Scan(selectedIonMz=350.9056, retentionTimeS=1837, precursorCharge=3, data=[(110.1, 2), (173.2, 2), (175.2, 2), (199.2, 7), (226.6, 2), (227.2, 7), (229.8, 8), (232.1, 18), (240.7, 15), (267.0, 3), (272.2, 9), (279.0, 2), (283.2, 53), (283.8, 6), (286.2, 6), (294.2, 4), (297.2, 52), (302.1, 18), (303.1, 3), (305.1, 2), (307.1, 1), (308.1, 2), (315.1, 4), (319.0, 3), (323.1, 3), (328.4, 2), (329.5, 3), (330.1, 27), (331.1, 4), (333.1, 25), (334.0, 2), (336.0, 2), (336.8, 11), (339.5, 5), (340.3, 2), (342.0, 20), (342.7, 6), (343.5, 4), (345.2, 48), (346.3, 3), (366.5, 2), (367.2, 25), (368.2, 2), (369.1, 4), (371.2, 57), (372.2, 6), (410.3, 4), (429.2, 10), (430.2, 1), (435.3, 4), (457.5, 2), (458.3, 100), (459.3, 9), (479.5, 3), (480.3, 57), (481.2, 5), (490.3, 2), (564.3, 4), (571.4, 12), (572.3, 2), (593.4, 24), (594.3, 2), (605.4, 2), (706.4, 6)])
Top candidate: (+229.16)-HLLLLGR (confidence 0.99)
Elemental formula: C46[13C]4H88N13[15N]O10
Calculated monoisotopic mass: 1049.6912 Da
Mass error: +3.5 ppm
Residues the ladder does not order: G6-R7
What each peak is:
110.1: imm. H
229.8: y4++
232.1: y2
240.7: b2++
286.2: y5++
297.2: b3++
342.7: y6++
345.2: y3
367.2: b1
368.2: b1 13C
410.3: b5++
458.3: y4
459.3: y4 13C
480.3: b2
481.2: b2 13C
571.4: y5
572.3: y5 13C
593.4: b3
594.3: b3 13C
706.4: b4

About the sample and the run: Origin (species): Mus musculus. The protease used was trypsin. Precursors were fragmented using CID; instrument: LTQ Orbitrap Velos. Fragments were measured at unit resolution, so match them within 0.5 m/z.